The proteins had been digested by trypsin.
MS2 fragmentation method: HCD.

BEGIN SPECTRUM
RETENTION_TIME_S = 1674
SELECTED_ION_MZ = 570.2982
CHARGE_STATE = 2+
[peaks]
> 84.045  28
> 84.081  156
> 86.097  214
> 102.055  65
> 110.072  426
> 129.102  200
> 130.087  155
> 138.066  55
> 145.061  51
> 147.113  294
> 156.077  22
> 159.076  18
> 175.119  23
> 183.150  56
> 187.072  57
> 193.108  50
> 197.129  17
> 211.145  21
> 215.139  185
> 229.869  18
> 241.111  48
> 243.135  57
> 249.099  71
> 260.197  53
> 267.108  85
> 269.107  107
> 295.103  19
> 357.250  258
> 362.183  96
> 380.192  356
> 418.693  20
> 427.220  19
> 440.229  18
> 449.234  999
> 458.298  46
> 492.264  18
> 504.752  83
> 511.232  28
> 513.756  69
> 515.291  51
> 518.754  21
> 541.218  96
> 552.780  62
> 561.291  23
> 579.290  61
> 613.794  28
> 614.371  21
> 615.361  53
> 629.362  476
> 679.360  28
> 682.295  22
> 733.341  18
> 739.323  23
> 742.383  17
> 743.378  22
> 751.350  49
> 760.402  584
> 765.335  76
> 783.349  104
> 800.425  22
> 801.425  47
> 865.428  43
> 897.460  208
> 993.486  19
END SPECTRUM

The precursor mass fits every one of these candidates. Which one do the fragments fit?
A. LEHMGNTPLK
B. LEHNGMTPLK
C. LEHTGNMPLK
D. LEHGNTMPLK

A, that is, LEHMGNTPLK. Matched b and y ion counts: 15 for A, 13 for B, 11 for C and 11 for D.

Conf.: very high
Assigned peaks: 147.113 -> y1 +K, 260.197 -> y2 +L, 357.250 -> y3 +P, 458.298 -> y4 +T, 629.362 -> y6 +GN, 760.402 -> y7 +M, 897.460 -> y8 +H, 449.234 -> y8²⁺, 513.756 -> y9²⁺ +E, 243.135 -> b2 +LE, 380.192 -> b3 +H, 511.232 -> b4 +M, 682.295 -> b6 +GN, 783.349 -> b7 +T, 993.486 -> b9 +PL, 129.102 -> y1-H2O, 130.087 -> y1-NH3, 743.378 -> y7-NH3, 440.229 -> y8-H2O²⁺, 504.752 -> y9-H2O²⁺, 362.183 -> b3-H2O, 765.335 -> b7-H2O, 215.139 -> a2, 561.291 -> precursor-H2O²⁺, 183.150 -> PL-CO internal, 211.145 -> PL internal, 241.111 -> HM-CO internal, 249.099 -> EH-H2O internal, 267.108 -> EH internal, 269.107 -> HM internal, 84.045 -> imm(E-H2O), 84.081 -> imm(K-NH3), 86.097 -> imm(L/I), 102.055 -> imm(E), 110.072 -> imm(H)